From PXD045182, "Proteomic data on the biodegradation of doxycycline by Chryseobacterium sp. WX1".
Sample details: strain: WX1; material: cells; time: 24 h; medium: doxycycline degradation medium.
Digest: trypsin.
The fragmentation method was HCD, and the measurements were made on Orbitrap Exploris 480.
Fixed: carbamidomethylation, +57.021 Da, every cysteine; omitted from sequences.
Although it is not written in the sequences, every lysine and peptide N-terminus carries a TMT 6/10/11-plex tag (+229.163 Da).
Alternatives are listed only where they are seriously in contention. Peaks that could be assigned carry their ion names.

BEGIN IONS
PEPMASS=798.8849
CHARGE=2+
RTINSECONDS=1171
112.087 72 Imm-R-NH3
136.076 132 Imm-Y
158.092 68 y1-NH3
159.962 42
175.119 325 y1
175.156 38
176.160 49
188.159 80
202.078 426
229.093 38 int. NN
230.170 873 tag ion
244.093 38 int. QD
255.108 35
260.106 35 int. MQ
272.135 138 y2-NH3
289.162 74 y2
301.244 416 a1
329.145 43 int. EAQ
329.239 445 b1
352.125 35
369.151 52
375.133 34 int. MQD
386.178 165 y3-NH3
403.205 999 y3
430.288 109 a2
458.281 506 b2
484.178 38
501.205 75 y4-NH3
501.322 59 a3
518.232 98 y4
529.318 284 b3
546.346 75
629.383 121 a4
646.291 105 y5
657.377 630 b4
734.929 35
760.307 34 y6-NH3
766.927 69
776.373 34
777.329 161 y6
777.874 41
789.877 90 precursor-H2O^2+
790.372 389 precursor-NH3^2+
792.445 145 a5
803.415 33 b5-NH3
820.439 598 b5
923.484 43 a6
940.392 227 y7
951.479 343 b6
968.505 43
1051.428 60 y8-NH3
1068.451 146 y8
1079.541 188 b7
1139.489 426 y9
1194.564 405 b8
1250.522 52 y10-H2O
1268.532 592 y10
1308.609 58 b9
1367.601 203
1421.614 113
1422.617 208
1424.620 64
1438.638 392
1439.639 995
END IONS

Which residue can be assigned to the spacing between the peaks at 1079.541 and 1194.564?
Measured gap 115.023 versus residue mass 115.027: a match to aspartate (D).

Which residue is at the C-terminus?
R = arginine.

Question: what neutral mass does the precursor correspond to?
The calculation (m/z − 1.00728) × 2 returns 1595.755 Da.

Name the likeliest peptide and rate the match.
VEAQYMQDNNR (prob. 99%)

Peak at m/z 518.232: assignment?
Peak m/z 518.232 -> y4: the last 4 residues (DNNR), charge 1+.

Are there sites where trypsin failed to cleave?
Zero missed sites.

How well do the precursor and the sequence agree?
Taking 798.8855 as the calculated m/z, the error equals -0.8 ppm.

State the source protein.
Protein translocase subunit SecA (secA, A0A0N0ZUG3, Chryseobacterium indologenes), residues 399 to 409; it is shared, with other genes numbering 1.